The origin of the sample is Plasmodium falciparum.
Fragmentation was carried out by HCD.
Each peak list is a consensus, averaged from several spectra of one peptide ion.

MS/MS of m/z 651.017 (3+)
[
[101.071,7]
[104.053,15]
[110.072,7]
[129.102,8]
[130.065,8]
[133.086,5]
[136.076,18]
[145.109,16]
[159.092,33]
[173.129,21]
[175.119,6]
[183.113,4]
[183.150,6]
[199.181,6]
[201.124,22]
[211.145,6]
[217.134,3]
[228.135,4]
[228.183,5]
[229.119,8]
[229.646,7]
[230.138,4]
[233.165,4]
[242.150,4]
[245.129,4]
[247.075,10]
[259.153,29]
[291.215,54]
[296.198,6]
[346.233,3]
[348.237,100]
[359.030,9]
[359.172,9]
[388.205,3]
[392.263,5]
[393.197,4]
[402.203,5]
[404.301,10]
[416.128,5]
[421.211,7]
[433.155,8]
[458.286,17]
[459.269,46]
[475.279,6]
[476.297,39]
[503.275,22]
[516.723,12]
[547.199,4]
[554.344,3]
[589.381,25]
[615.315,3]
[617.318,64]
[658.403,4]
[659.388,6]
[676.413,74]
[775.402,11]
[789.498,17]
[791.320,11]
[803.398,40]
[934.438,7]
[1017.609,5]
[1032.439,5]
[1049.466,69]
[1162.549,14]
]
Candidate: [+144.1021]-NPFNWMDLISLQGK[+144.1021]
Confidence: 99%
Mods: an iTRAQ 4-plex tag on the N-terminus and an iTRAQ 4-plex tag on K14
Fragment annotation: 291.215 is y(1), 348.237 is y(2), 476.297 is y(3), 589.381 is y(4), 676.413 is y(5), 789.498 is y(6), 1017.609 is y(8), 259.153 is b(1), 503.275 is b(3), 617.318 is b(4), 803.398 is b(5), 934.438 is b(6), 1049.466 is b(7), 1162.549 is b(8), 458.286 is y(3)-18, 459.269 is y(3)-17, 230.138 is y(3)-17^2, 658.403 is y(5)-18, 659.388 is y(5)-17, 1032.439 is b(7)-17, 475.279 is a(3), 775.402 is a(5), 173.129 is IS-28 internal, 183.113 is IS-18 internal, 201.124 is IS internal, 217.134 is PF-28 internal, 229.119 is DL internal, 242.150 is LQ internal, 245.129 is PF internal, 247.075 is MD internal, 359.172 is PFN internal, 433.155 is WMD internal, 547.199 is NWMD internal, 791.320 is PFNWMD internal, 101.071 is imm Q, 104.053 is imm M, 159.092 is imm W, 145.109 is tag ion